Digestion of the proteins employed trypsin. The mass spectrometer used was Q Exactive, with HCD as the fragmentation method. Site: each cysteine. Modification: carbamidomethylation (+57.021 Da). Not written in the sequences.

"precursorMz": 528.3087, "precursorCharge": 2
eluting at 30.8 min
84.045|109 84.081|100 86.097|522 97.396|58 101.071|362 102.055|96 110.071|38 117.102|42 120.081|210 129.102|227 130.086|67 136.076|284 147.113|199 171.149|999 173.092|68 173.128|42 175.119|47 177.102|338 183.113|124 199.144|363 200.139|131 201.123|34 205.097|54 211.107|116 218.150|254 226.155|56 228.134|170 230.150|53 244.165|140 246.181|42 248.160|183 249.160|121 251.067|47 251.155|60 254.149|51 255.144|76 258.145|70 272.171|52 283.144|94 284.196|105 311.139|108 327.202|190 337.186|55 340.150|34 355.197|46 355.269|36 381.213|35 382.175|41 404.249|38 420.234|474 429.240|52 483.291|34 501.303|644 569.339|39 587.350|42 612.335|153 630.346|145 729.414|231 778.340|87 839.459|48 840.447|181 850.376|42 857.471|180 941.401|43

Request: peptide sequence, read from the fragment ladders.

The precursor at m/z 528.3087 with charge 2+ has a neutral mass of 1054.603 Da.

y series, read from the C-terminus, beginning at water plus a proton (19.018):
y1 147.113: +128.095 = K
y2 248.160: +101.047 = T
y ion 404.249: +156.089 = possibly R, or G + V (order not shown)
y ion 501.303: +97.054 = P
y ion 630.346: +129.043 = E
y ion 729.414: +99.068 = V
y ion 857.471: +128.057 = Q
Spacing between the final y ion and MH+: 198.14 = possibly V + V

b fragments, read from the N-terminus, starting with one proton (1.007):
b2 199.144: +198.137 = possibly V + V
b3 327.202: +128.058 = Q

These singly charged ions give only part of the sequence: <198.137>QVEP<156.089>TK.

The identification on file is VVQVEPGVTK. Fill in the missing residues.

Gap 198.137 -> VV (198.137)
Gap 156.089 -> GV (156.090)
Its calculated mass is 1054.602 Da, and the precursor gives 1054.603.

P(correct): 99%
Explained peaks: y1 147.113 | y2 248.160 | y4 404.249 | y5 501.303 | y5^2 251.155 | y6 630.346 | y7 729.414 | y8 857.471 | y8^2 429.240 | b2 199.144 | b3 327.202 | y1-H2O 129.102 | y1-NH3 130.086 | y2-H2O 230.150 | y5-H2O 483.291 | y6-H2O 612.335 | y8-H2O 839.459 | y8-NH3 840.447 | y8-H2O^2 420.234 | a2 171.149 | int(VT-CO) 173.128 | int(VT-H2O) 183.113 | int(VQ-CO) 200.139 | int(VT) 201.123 | int(VQ) 228.134 | int(PGV) 254.149 | int(GVT) 258.145 | int(PGVT) 355.197 | Imm-E-H2O 84.045 | Imm-K-NH3 84.081 | Imm-Q 101.071 | Imm-E 102.055